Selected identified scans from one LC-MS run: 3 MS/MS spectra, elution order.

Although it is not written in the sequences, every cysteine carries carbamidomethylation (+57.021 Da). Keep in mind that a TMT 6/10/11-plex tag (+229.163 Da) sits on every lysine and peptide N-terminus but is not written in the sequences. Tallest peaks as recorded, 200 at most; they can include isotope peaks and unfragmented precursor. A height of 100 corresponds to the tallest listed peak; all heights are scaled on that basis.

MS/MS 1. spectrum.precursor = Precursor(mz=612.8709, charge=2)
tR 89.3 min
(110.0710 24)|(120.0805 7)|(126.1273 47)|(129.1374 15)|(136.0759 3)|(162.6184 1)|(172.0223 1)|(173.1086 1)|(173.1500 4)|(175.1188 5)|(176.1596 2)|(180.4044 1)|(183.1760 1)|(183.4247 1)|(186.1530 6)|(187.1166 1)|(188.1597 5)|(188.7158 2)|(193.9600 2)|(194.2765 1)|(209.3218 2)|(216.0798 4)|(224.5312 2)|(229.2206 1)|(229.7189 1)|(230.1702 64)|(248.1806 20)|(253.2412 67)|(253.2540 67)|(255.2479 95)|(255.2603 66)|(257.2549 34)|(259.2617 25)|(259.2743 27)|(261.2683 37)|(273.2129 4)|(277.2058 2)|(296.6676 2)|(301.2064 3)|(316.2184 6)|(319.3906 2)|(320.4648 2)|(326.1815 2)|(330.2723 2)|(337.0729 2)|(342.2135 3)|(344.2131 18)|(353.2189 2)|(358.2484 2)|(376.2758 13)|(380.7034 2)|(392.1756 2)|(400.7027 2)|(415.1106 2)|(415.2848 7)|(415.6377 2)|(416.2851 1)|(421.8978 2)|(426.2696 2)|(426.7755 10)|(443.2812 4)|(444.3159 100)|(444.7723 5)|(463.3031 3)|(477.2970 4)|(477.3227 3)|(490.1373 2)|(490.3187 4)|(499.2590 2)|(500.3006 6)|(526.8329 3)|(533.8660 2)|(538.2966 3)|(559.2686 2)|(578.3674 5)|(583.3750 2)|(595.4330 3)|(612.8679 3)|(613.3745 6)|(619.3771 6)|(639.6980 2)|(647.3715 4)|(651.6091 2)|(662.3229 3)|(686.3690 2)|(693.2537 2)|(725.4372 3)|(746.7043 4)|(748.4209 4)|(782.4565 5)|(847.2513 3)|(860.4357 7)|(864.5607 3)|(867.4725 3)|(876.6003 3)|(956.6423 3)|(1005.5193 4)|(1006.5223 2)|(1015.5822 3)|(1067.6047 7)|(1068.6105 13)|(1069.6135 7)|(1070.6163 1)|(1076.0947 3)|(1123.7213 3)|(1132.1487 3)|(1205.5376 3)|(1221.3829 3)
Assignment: NVGFTTK
Confidence: 90%
Other contenders: n/a
Modified residues: only the fixed ones
Cleavages seen: 6 of 6
What each peak is: 376.2758: y1, 477.3227: y2, 578.3674: y3, 725.4372: y4, 782.4565: y5, 344.2131: b1, 443.2812: b2, 500.3006: b3, 647.3715: b4, 748.4209: b5, 316.2184: a1, 415.2848: a2, 619.3771: a4, 612.8679: p^2, 120.0805: imm. F, 230.1702: intact tag, 126.1273: reporter, 129.1374: reporter, 416.2851: a2+i

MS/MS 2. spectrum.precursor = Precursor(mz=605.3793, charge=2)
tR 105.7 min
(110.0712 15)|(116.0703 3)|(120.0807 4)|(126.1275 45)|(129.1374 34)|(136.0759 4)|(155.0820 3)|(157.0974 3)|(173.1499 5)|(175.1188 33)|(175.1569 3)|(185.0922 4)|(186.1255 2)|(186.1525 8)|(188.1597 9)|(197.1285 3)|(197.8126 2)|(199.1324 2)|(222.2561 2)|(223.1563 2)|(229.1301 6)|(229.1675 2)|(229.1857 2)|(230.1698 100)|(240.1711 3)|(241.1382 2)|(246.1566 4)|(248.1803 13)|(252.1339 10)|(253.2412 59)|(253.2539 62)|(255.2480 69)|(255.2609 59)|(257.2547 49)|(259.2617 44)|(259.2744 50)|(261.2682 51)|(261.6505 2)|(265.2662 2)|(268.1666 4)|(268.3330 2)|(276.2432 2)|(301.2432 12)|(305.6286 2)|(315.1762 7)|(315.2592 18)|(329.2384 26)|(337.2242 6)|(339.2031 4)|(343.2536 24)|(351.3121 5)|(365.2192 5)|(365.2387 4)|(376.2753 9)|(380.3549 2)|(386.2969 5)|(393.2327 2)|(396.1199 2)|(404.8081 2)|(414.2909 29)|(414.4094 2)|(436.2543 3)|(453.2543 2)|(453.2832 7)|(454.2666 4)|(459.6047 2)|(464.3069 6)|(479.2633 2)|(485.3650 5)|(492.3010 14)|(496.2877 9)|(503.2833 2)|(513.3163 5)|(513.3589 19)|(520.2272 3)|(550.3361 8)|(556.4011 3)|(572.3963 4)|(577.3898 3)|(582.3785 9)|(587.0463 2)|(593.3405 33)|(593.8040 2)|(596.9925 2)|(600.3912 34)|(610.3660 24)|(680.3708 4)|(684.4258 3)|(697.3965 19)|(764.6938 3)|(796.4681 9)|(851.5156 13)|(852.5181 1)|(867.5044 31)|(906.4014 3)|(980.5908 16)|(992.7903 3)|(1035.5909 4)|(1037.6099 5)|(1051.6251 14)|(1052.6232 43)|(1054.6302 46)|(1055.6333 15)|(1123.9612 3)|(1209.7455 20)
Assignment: LAVSPPGLAR
Confidence: 99%
Other contenders: n/a
Modified residues: only the fixed ones
Cleavages seen: 8 of 9
What each peak is: 175.1188: y1, 246.1566: y2, 513.3163: y5, 610.3660: y6, 697.3965: y7, 796.4681: y8, 867.5044: y9, 343.2536: b1, 414.2909: b2, 513.3589: b3, 600.3912: b4, 851.5156: b7, 229.1301: y2-NH3, 496.2877: y5-NH3, 593.3405: y6-NH3, 680.3708: y7-NH3, 582.3785: b4-H2O, 315.2592: a1, 386.2969: a2, 485.3650: a3, 572.3963: a4, 1209.7455: p, 252.1339: internal PPG, 268.1666: internal PGL, 339.2031: internal PGLA, 365.2192: internal PPGL, 436.2543: internal PPGLA, 230.1698: intact tag, 126.1275: reporter, 129.1374: reporter, 852.5181: b7+i

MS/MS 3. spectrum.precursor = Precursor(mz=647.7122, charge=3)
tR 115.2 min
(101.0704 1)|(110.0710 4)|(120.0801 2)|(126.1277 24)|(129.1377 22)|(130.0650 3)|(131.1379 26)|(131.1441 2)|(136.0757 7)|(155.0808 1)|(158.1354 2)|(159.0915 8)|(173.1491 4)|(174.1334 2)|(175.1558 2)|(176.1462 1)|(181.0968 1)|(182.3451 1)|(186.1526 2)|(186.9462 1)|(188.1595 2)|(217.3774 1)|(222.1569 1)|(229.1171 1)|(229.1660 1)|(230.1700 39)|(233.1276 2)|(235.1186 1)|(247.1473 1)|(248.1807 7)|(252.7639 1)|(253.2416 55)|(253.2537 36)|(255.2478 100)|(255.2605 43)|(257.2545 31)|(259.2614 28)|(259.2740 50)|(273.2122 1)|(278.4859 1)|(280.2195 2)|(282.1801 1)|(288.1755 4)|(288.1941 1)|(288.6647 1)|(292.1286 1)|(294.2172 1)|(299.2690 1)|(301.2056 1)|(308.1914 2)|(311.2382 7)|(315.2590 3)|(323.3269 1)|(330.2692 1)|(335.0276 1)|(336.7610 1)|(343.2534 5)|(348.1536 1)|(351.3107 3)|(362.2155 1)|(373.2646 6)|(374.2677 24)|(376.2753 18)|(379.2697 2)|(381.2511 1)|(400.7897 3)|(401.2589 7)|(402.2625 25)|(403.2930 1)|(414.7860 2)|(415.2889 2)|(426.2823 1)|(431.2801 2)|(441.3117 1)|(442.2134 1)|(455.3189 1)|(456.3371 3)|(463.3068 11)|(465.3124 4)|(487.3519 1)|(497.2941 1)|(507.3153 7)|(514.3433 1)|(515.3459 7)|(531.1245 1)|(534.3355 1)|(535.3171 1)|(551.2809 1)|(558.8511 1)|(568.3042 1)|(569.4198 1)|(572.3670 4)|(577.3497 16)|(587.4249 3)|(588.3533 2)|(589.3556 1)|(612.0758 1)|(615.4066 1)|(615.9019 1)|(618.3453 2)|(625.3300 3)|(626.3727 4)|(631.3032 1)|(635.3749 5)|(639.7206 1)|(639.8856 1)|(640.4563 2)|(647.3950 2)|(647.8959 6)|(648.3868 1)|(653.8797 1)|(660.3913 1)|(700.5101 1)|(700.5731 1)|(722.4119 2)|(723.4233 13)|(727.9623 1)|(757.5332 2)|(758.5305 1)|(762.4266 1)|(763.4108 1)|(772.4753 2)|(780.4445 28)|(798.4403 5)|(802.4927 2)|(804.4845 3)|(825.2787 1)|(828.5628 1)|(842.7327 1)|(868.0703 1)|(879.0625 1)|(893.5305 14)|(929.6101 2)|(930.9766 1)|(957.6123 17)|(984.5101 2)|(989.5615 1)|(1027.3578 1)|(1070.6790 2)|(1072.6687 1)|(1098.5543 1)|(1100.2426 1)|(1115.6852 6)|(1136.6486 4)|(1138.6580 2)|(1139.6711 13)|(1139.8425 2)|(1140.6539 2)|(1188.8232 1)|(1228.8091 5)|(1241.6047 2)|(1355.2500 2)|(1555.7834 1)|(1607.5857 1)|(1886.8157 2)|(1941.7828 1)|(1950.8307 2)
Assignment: KLGAEWYQMK
Confidence: 90%
Other contenders: n/a
Modified residues: only the fixed ones
Cleavages seen: 9 of 9
What each peak is: 376.2753: y1, 507.3153: y2, 635.3749: y3, 798.4403: y4, 984.5101: y5, 1241.6047: y8, 587.4249: b1, 294.2172: b1^2, 700.5101: b2, 757.5332: b3, 379.2697: b3^2, 828.5628: b4, 414.7860: b4^2, 957.6123: b5, 653.8797: b7^2, 618.3453: y3-NH3, 101.0704: imm. Q, 136.0757: imm. Y, 159.0915: imm. W, 230.1700: intact tag, 126.1277: reporter, 129.1377: reporter, 131.1379: reporter, 131.1441: reporter, 758.5305: b3+i

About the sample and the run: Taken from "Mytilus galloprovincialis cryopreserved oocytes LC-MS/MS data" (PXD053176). Organism(s): Mytilus galloprovincialis. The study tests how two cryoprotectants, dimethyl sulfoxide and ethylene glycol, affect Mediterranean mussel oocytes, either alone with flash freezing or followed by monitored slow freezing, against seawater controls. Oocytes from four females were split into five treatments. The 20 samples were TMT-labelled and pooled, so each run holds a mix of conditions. The sample: material: oocytes; multiplexed conditions: seawater control, DMSO 1.5 M, ethylene glycol 1.5 M, each cryoprotectant with flash freezing or monitored slow freezing; fraction: 7. enzyme=trypsin. The experiment used LTQ Orbitrap Elite as its mass spectrometer.